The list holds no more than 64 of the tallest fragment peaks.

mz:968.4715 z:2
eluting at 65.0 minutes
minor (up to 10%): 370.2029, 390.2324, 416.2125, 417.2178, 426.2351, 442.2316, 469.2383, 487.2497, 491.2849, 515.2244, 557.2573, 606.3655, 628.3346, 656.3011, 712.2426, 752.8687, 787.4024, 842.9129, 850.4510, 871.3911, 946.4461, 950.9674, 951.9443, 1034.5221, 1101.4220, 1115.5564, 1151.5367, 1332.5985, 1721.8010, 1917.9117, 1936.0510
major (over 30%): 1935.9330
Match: TISNASNVDWEDITKDK
Confidence in the match: 0.90
Lower-ranked matches: none close
Modified residues: none
Molecular formula: C82H130N22O32
Intensity explained: 74%
Backbone bonds with an ion: 7 of 16
Source protein: Uncharacterized protein (SAMN05444388_102506, A0A1M5JFT4)
Protein's organism: Flavobacterium johnsoniae
Observed mass: 1934.928 Da
Annotation: 390.2324 = y3, 491.2849 = y4, 1034.5221 = y8, 1721.8010 = y15, 416.2125 = b4, 487.2497 = b5, 787.4024 = b8, 469.2383 = b5-H2O, 557.2573 = b6-NH3, 1935.9330 = p

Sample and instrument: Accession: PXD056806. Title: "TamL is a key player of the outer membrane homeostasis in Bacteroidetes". The sample was obtained from Flavobacterium johnsoniae. Conditions of this sample: medium: CYE medium. For digestion, trypsin was used. Tandem mass spectra were obtained on timsTOF Pro.